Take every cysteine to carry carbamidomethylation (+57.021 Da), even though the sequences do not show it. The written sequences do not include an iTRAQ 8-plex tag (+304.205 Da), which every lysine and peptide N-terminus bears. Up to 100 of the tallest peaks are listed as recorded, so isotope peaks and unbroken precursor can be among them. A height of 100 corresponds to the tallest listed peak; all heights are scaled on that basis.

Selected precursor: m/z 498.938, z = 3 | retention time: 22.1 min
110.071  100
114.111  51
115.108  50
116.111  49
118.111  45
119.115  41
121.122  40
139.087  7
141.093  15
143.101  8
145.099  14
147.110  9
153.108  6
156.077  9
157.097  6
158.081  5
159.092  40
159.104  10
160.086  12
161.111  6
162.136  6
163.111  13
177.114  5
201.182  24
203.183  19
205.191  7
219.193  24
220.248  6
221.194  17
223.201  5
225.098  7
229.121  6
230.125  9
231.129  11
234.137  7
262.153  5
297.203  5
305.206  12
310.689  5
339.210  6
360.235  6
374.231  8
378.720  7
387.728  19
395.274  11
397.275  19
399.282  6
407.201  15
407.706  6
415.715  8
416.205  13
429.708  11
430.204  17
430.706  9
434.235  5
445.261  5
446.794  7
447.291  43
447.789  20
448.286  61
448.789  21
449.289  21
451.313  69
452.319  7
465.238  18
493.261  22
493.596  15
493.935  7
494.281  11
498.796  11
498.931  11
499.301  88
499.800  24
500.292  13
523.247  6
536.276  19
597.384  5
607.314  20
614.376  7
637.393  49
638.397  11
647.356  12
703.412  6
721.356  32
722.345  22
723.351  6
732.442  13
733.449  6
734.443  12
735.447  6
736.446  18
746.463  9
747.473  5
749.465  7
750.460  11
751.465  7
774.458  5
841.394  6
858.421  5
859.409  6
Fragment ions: 451.313 -> y(1) +K, 637.393 -> y(2) +W, 774.458 -> y(3) +H, 387.728 -> y(3)²⁺, 465.238 -> b(1) +C, 536.276 -> b(2) +A, 607.314 -> b(3) +A, 721.356 -> b(4) +N, 858.421 -> b(5) +H, 429.708 -> b(5)²⁺, 310.689 -> y(2)-NH3²⁺, 841.394 -> b(5)-NH3, 493.261 -> p-NH3³⁺, 110.071 -> imm(H), 159.092 -> imm(W), 114.111 -> reporter, 115.108 -> reporter, 116.111 -> reporter, 118.111 -> reporter, 119.115 -> reporter, 121.122 -> reporter, 452.319 -> y(1) iso1, 493.596 -> p-NH3³⁺ iso1, 638.397 -> y(2) iso1
Putative peptide: CAANHWK (very strong, 98%)
Calculated mass: 1493.8023 Da
Bonds covered: 6 of 6
Measured neutral mass: 1493.792 Da
Stretches of unproven order: none

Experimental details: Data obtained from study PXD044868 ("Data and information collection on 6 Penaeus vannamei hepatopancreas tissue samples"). Sample from Penaeus vannamei. The sample: material: hepatopancreas; treatment: white spot syndrome virus infection; time: 12 h post infection. Protease for the digest: trypsin. The instrument was Q Exactive HF.